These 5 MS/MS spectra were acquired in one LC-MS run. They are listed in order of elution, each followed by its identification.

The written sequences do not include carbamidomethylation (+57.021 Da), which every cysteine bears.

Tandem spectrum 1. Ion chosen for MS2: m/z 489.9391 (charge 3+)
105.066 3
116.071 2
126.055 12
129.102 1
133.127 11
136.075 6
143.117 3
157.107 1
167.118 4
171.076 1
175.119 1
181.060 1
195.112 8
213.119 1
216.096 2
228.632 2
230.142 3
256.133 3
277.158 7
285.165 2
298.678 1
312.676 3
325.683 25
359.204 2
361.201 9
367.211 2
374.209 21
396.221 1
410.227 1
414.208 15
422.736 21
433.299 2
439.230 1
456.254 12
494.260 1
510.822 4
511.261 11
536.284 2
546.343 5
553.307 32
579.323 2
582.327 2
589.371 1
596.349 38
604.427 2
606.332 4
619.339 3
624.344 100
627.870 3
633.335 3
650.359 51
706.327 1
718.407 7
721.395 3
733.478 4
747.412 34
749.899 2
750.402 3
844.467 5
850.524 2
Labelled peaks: 175.119 y1 +R; 359.204 y3 +PS; 456.254 y4 +P; 228.632 y4^2; 553.307 y5 +P; 277.158 y5^2; 650.359 y6 +P; 325.683 y6^2; 747.412 y7 +P; 374.209 y7^2; 844.467 y8 +P; 422.736 y8^2; 285.165 b2 +RQ; 414.208 b3 +E; 511.261 b4 +P; 256.133 b4^2; 624.344 b5 +L; 312.676 b5^2; 721.395 b6 +P; 361.201 b6^2; 157.107 y1-H2O; 439.230 y4-NH3; 536.284 y5-NH3; 633.335 y6-NH3; 606.332 b5-H2O; 596.349 a5; 167.118 internal PP-CO; 195.112 internal PP
Candidates, best first:
  RQEPLPPPPPPSR	confident

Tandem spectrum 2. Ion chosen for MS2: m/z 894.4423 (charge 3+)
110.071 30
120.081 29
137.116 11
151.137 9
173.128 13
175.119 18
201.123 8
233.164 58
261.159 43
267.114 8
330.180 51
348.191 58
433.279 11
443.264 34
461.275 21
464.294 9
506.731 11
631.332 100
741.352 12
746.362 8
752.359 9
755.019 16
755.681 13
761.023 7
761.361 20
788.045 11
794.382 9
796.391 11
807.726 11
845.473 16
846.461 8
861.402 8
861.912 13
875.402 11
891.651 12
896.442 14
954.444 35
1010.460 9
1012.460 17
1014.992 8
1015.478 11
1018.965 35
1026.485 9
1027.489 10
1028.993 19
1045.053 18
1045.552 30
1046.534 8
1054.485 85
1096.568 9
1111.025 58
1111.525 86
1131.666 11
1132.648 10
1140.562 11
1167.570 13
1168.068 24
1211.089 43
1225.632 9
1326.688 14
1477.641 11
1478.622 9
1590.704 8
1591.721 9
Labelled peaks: 175.119 y1 +R; 631.332 y5; 746.362 y6 +D; 875.402 y7 +E; 1012.460 y8 +H; 506.731 y8^2; 1140.562 y9 +K; 954.444 y16^2; 1018.965 y17^2 +E; 1054.485 y18^2 +A; 1111.025 y19^2 +I; 1167.570 y20^2 +I; 1211.089 y21^2 +S; 807.726 y21^3; 261.159 b2 +IF; 348.191 b3 +S; 461.275 b4 +I; 1010.460 y17-NH3^2; 330.180 b3-H2O; 443.264 b4-H2O; 233.164 a2; 433.279 a4; 173.128 internal SI-CO; 201.123 internal SI; 110.071 H immonium; 120.081 F immonium; 1111.525 y19^2 iso1; 1168.068 y20^2 iso1
Candidates, best first:
  IFSIIAEGEMHEAIKHEDPCAKR	confident

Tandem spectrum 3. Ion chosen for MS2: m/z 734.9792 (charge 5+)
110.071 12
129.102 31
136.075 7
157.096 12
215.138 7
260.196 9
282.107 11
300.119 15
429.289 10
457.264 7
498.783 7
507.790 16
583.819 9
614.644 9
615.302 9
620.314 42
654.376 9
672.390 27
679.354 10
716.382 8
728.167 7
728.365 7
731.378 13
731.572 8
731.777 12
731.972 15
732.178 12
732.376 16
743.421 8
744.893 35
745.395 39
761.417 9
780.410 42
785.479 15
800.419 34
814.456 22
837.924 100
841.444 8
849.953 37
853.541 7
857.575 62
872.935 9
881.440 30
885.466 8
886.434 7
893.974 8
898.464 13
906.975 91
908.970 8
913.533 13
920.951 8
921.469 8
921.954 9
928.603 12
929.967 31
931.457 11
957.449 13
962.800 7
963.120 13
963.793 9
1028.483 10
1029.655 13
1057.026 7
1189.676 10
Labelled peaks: 260.196 y2 +LK; 761.417 y6; 716.382 y12^2; 744.893 y13^2 +G; 780.410 y14^2 +A; 837.924 y15^2 +D; 881.440 y16^2 +S; 929.967 y17^2 +P; 620.314 y17^3; 962.800 y26^3; 672.390 b6; 785.479 b7 +I; 679.354 b12^2; 800.419 b14^2 +LE; 849.953 b15^2 +V; 906.975 b16^2 +N; 728.365 b20^3; 129.102 y1-H2O; 872.935 y16-NH3^2; 654.376 b6-H2O; 841.444 b15-NH3^2; 898.464 b16-NH3^2; 731.378 p-H2O^5; 731.572 p-NH3^5; 215.138 internal TI; 282.107 internal PSD-H2O; 300.119 internal PSD; 110.071 H immonium; 136.075 Y immonium; 731.777 p-NH3^5 iso1; 731.972 p-NH3^5 iso2; 732.178 p-NH3^5 iso3; 745.395 y13^2 iso1
Candidates, best first:
  KIEISTIASNYHLEVNPSDAGNSDRVVIQEMLK	fairly confident

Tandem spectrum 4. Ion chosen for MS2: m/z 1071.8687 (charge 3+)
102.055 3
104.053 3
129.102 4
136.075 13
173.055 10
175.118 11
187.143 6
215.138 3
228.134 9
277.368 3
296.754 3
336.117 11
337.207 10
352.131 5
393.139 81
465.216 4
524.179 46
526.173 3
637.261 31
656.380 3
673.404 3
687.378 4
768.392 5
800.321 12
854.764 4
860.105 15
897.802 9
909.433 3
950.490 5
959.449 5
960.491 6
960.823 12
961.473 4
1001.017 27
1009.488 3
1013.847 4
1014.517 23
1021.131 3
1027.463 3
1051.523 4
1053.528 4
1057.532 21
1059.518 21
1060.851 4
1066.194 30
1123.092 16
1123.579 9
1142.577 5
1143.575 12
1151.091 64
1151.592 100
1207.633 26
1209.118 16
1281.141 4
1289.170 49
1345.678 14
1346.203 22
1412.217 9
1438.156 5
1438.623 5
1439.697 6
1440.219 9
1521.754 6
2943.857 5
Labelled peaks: 175.118 y1 +R; 673.404 y6; 337.207 y6^2; 950.490 y18^2; 1001.017 y19^2 +T; 1151.091 y22^2 +GKD; 1207.633 y23^2 +L; 1289.170 y24^2 +Y; 1014.517 y28^3; 173.055 b1 +(+43.01)-E; 336.117 b2 +Y; 393.139 b3 +G; 524.179 b4 +M; 637.261 b5 +I; 800.321 b6 +Y; 656.380 y6-NH3; 1142.577 y22-NH3^2; 1066.194 p-NH3^3; 228.134 internal NI; 352.131 internal YGM; 465.216 internal YGMI; 102.055 E immonium; 104.053 M immonium; 136.075 Y immonium; 1151.592 y22^2 iso1
Candidates, best first:
  (+43.01)-EYGMIYLGKDTNGENIAESLVAEGLATRR	fairly confident

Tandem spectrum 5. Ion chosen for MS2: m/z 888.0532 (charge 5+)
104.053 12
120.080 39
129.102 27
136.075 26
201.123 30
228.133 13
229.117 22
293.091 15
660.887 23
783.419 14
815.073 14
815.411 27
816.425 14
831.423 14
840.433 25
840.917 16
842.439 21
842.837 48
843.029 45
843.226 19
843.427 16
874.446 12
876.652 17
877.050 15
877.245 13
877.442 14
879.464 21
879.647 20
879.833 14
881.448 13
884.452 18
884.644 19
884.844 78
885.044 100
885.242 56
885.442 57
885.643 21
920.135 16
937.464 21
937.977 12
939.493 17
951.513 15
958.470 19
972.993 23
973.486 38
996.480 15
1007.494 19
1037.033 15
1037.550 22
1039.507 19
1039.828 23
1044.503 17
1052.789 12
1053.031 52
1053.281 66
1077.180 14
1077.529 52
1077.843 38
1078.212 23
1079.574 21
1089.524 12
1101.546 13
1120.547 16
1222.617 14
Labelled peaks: 874.446 y8; 937.464 y16^2; 972.993 y17^2 +A; 1037.033 y18^2 +K; 815.073 y21^3 +NQQ; 996.480 y26^3; 1039.507 y27^3 +E; 1077.180 y28^3 +L; 229.117 b2 +VE; 951.513 b8; 1079.574 b9 +Q; 660.887 b11^2 +KL; 840.433 b14^2 +EDD; 831.423 b21^3; 201.123 a2; 884.452 p-H2O^5; 884.644 p-NH3^5; 104.053 M immonium; 815.411 y21^3 iso1; 884.844 p-NH3^5 iso1; 885.044 p-NH3^5 iso2; 885.242 p-NH3^5 iso3; 973.486 y17^2 iso1
Candidates, best first:
  VEPLRNELQKLEDDAKDNQQKANEVEQMIRDLEASIAR	fairly confident

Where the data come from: The biological source of the sample is Homo sapiens. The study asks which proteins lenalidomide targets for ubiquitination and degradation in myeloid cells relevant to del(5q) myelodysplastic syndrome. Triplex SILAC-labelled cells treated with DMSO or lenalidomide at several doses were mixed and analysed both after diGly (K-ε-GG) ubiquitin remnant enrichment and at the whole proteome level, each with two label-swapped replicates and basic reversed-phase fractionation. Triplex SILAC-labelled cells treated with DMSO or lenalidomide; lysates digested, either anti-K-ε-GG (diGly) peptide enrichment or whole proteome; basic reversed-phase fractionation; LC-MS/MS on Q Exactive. Experimental condition: extract: whole proteome; method: triplex SILAC (light/medium/heavy), basic reversed-phase fractionation, Q Exactive; silac mix: light lenalidomide 1 uM, medium lenalidomide 10 uM, heavy DMSO; fraction: 14. The protease used was trypsin. Fragmentation | HCD.